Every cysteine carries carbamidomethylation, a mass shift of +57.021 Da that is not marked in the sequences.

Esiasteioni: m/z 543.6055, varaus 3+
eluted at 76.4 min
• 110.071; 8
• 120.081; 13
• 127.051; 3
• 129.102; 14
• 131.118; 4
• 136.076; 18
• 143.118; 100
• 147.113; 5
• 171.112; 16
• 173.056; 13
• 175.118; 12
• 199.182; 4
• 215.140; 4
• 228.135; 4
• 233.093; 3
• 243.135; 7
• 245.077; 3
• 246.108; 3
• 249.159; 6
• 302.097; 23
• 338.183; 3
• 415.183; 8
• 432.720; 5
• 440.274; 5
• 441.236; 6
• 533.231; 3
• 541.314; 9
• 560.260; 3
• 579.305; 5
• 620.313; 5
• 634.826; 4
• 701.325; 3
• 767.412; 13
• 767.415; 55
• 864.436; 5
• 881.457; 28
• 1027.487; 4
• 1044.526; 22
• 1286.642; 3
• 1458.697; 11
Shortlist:
1) GIGDELYNPETHKR, 99%
Modifications: none
Chemical formula: C70H109N21O24
Share of listed intensity explained: 82%
Bonds covered: 10 of 13
Protein match: Polyamine-transporting ATPase 13A3 (ATP13A3, Q9H7F0)
Location: 343-356
Protein's organism: Homo sapiens
Residues the ladder does not order: G1-I2, P9-E10, H12-K13
Identified fragments:
175.118 → y1 +R
440.274 → y3 +HK
541.314 → y4 +T
767.415 → y6 +PE
881.457 → y7 +N
441.236 → y7++
1044.526 → y8 +Y
579.305 → y9++ +L
1286.642 → y10 +E
1458.697 → y12 +GD
171.112 → b2 +GI
228.135 → b3 +G
864.436 → y7-NH3
432.720 → y7-NH3++
1027.487 → y8-NH3
634.826 → y10-H2O++
143.118 → a2
173.056 → GD internal
215.140 → EL-CO internal
243.135 → EL internal
245.077 → DE internal
302.097 → GDE internal
415.183 → IGDE internal
110.071 → H immonium
136.076 → Y immonium

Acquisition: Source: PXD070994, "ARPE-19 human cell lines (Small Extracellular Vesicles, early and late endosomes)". The sample material stems from Homo sapiens. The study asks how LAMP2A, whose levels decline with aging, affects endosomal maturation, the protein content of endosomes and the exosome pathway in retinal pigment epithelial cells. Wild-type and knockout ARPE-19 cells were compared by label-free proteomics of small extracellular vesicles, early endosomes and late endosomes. The sample: strain: ARPE-19; material: late endosomes; genotype: wild type. Proteolysis: trypsin. Analysis was carried out on Q Exactive HF.